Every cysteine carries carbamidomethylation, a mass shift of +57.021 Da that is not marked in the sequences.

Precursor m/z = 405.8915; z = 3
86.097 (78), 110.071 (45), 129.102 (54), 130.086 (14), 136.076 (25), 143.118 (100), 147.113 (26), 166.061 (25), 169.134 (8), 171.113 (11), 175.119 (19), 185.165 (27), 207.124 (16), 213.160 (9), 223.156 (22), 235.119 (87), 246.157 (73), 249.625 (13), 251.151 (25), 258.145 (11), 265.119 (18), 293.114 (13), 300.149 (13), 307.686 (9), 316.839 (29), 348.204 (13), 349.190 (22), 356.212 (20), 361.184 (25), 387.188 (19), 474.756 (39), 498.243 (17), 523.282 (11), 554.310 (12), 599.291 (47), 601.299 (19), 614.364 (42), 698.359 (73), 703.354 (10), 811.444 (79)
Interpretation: (+42.01)-KSFGHKNDIK (highly likely)
Precursor neutral mass: 1214.653 Da
Order taken from the database: G4-H5, K6-I9
Annotation: 143.118: a1; 811.444: y7; 86.097: imm(L/I); 129.102: y1-H2O; 599.291: b5; 110.071: imm(H); 147.113: y1; 349.190: y9(3+); 130.086: y1-NH3; 300.149: b5(2+); 171.113: b1; 258.145: b2

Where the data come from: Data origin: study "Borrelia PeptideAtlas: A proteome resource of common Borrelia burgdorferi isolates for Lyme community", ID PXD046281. Sample from Borreliella burgdorferi. The sample: run type: fraction series; strain: B31-5A4; extract: total proteome, high pH reversed-phase fractionation; fraction: fraction 5.